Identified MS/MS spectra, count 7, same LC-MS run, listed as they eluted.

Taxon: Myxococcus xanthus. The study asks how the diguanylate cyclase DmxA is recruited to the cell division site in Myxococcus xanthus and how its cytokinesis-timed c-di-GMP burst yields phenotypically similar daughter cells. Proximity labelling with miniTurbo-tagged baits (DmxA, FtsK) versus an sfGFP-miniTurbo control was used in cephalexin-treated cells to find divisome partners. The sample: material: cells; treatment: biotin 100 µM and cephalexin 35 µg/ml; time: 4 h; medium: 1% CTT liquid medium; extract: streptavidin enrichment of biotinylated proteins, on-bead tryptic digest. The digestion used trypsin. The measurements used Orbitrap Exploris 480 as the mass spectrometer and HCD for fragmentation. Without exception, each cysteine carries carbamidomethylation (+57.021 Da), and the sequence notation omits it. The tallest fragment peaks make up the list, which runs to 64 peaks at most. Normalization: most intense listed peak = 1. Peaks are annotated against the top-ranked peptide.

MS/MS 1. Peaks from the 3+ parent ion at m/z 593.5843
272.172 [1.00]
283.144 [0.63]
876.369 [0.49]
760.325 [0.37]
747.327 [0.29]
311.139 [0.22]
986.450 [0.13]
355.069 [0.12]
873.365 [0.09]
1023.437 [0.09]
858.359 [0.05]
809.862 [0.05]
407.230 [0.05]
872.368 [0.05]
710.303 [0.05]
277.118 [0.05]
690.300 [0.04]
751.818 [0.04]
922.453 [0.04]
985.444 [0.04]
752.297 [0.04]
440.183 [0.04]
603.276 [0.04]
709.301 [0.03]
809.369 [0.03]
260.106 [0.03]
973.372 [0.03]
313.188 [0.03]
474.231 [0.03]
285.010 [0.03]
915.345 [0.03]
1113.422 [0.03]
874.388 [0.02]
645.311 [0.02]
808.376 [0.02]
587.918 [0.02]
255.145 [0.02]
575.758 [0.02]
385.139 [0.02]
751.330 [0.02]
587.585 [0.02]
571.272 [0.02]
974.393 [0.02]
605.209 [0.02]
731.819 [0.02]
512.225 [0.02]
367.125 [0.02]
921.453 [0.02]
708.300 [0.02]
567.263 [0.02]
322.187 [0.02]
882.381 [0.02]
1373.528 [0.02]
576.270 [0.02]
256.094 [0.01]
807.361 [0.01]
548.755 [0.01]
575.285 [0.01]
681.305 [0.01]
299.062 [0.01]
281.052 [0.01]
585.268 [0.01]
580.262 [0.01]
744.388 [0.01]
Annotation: 407.230 -> y3; 567.263 -> y4; 681.305 -> y5; 882.381 -> y7; 731.819 -> y11 2+; 760.325 -> y12 2+; 809.862 -> y13 2+; 260.106 -> b2; 751.330 -> y12-H2O 2+; 751.818 -> y12-NH3 2+; 440.183 -> b7-H2O 2+; 587.585 -> prec-H2O 3+; 587.918 -> prec-NH3 3+
Match: CVGTRYCSNNCPYK, probability 90%
Modified residues: only the fixed ones; Calculated monoisotopic mass: 1777.7334 Da
Likely also present: YFEGSESDPR/2 at m/z 593.75, with 272.172 -> y2; 311.139 -> b2; 474.231 -> y4; 603.276 -> y5; 747.327 -> y7; 876.369 -> y8; 915.345 -> b8; 1023.437 -> y9

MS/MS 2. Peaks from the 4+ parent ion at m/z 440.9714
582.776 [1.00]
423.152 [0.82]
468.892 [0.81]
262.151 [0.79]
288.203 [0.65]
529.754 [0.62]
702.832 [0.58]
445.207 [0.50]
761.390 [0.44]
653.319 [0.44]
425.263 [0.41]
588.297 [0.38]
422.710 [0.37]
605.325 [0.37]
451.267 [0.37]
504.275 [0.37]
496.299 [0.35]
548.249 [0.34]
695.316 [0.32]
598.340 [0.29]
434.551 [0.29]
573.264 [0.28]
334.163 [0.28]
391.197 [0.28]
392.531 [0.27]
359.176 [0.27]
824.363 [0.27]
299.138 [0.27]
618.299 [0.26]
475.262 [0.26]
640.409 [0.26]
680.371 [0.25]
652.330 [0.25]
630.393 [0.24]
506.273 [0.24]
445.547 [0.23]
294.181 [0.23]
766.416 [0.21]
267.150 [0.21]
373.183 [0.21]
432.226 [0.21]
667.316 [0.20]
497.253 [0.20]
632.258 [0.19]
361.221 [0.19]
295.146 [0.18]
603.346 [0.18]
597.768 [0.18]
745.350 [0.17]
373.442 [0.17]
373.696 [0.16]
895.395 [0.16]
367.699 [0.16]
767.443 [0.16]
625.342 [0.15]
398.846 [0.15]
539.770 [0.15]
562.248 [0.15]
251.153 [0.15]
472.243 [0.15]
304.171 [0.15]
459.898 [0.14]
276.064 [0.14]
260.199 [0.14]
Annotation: 262.151 -> y2; 361.221 -> y3; 475.262 -> y4; 632.258 -> b5; 745.350 -> b6; 422.710 -> b7 2+; 472.243 -> b8 2+; 529.754 -> b9 2+; 391.197 -> b10 3+; 573.264 -> y5-NH3; 625.342 -> y11-NH3 2+
Match: DQHNHIVVDLDNVSR, probability 99%
Modified residues: none; Calculated monoisotopic mass: 1759.8602 Da
Likely also present: FRDEFEAHIR/3 at m/z 440.56, with 288.203 -> y2; 425.263 -> y3; 496.299 -> y4; 548.249 -> b4; 695.316 -> b5; 824.363 -> b6; 895.395 -> b7

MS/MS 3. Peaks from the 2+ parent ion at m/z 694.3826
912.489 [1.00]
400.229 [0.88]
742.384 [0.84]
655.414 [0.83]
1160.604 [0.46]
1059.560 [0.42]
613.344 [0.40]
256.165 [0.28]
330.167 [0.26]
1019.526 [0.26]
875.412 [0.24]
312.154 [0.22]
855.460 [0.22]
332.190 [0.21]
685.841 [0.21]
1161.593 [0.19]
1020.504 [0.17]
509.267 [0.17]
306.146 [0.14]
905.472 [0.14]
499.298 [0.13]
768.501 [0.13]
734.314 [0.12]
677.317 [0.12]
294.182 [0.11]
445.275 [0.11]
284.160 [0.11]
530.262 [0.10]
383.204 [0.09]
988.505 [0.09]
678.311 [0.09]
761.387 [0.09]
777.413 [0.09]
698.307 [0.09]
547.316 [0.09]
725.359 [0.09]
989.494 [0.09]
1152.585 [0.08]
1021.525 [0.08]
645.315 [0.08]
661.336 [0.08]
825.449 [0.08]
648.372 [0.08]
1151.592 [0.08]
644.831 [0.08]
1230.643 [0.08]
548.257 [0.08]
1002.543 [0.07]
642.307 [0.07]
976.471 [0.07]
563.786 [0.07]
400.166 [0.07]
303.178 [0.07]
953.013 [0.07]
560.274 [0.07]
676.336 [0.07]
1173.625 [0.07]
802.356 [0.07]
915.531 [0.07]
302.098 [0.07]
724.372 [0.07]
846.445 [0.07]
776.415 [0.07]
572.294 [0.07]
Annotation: 294.182 -> y2; 648.372 -> y6; 905.472 -> y8; 256.165 -> b3
Match: LAALNEQTGPVFK, probability 90%
Modified residues: none; Calculated monoisotopic mass: 1386.7507 Da

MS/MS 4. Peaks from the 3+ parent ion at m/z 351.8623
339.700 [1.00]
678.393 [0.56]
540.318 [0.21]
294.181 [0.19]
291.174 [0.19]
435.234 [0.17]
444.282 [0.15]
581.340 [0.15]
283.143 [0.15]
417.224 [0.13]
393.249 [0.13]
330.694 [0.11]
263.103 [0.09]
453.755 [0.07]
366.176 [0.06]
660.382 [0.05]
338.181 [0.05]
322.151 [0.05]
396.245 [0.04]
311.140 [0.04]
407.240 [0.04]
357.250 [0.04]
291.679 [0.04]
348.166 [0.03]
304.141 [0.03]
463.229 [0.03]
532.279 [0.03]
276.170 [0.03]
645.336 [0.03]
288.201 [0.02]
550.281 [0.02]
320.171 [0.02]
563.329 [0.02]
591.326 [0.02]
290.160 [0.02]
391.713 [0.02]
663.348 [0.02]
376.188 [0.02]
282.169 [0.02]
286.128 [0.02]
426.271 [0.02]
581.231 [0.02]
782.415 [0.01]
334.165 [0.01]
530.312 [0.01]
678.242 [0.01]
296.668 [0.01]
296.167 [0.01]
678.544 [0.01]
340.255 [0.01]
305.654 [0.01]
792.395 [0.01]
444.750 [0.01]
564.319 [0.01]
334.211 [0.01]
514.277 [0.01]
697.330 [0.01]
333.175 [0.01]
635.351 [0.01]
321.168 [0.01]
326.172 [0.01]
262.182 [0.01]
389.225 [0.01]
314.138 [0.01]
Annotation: 357.250 -> y3; 444.282 -> y4; 581.340 -> y5; 291.174 -> y5 2+; 678.393 -> y6; 339.700 -> y6 2+; 396.245 -> y7 2+; 453.755 -> y8 2+; 263.103 -> b2; 376.188 -> b3; 305.654 -> b5 2+; 697.330 -> b6; 426.271 -> y4-H2O; 563.329 -> y5-H2O; 564.319 -> y5-NH3; 282.169 -> y5-H2O 2+; 660.382 -> y6-H2O; 330.694 -> y6-H2O 2+; 444.750 -> y8-H2O 2+; 304.141 -> internal PHS-H2O; 320.171 -> internal HSL-H2O; 322.151 -> internal PHS; 326.172 -> internal DIP; 338.181 -> internal HSL; 435.234 -> internal IPHS; 463.229 -> internal DIPH
Match: FDIPHSLPK, probability 99%
Modified residues: none; Calculated monoisotopic mass: 1052.5655 Da

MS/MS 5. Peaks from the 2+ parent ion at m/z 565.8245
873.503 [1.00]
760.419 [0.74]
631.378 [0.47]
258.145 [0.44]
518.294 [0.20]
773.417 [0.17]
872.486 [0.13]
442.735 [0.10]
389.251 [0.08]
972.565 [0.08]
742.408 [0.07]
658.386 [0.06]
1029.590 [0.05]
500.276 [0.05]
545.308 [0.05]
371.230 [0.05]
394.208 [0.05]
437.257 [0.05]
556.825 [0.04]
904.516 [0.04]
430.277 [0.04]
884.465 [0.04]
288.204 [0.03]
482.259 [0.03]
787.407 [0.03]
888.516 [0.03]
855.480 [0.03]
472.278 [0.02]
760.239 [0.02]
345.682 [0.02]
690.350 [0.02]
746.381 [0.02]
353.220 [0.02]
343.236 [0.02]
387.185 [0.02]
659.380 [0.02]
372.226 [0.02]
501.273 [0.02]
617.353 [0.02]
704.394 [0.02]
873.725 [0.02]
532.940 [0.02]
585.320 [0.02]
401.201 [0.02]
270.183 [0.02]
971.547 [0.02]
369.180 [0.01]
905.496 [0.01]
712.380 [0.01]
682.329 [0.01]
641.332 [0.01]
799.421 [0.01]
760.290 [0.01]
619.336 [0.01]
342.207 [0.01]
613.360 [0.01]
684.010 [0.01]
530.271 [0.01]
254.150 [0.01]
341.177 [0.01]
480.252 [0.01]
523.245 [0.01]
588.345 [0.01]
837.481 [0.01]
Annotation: 288.204 -> y2; 389.251 -> y3; 518.294 -> y4; 631.378 -> y5; 760.419 -> y6; 873.503 -> y7; 437.257 -> y7 2+; 972.565 -> y8; 1029.590 -> y9; 258.145 -> b3; 371.230 -> b4; 500.276 -> b5; 613.360 -> b6; 742.408 -> b7; 372.226 -> y3-NH3; 501.273 -> y4-NH3; 855.480 -> y7-H2O; 353.220 -> b4-H2O; 482.259 -> b5-H2O; 343.236 -> a4; 472.278 -> a5; 556.825 -> prec-H2O 2+; 270.183 -> internal GVL
Match: TGVLEIETIR, probability 99%
Modified residues: none; Calculated monoisotopic mass: 1129.6343 Da

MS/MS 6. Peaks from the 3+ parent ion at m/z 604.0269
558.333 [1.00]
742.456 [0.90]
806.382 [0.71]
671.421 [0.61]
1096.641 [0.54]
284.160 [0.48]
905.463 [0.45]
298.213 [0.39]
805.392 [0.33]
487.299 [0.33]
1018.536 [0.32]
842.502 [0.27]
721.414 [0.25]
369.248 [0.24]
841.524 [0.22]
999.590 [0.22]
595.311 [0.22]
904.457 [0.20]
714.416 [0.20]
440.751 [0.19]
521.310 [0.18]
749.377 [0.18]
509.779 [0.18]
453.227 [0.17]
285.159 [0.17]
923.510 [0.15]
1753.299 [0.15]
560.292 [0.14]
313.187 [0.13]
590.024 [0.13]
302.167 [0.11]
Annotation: 487.299 -> y4; 558.333 -> y5; 671.421 -> y6; 742.456 -> y7; 841.524 -> y8; 999.590 -> y10; 1096.641 -> y11; 721.414 -> y14 2+; 298.213 -> b3; 369.248 -> b4; 714.416 -> b7; 313.187 -> internal LAQ
Match: LLAAPTFPSAVALAQLAR, probability 99%
Modified residues: none; Calculated monoisotopic mass: 1809.0513 Da

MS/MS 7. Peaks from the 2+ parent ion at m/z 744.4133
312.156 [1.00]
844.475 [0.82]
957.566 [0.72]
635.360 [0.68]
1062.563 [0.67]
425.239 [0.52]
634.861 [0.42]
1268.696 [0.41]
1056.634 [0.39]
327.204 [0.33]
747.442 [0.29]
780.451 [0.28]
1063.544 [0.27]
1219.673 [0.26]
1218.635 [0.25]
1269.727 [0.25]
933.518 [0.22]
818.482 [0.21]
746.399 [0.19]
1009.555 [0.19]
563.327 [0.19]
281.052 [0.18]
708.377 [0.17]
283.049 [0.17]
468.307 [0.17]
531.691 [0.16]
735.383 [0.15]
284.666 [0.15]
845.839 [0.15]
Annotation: 563.327 -> y5; 747.442 -> y7; 818.482 -> y8; 933.518 -> y9; 1062.563 -> y10; 1218.635 -> y12; 327.204 -> b4
Match: GIVGVEDAALALFGR, probability 99%
Modified residues: none; Calculated monoisotopic mass: 1486.8144 Da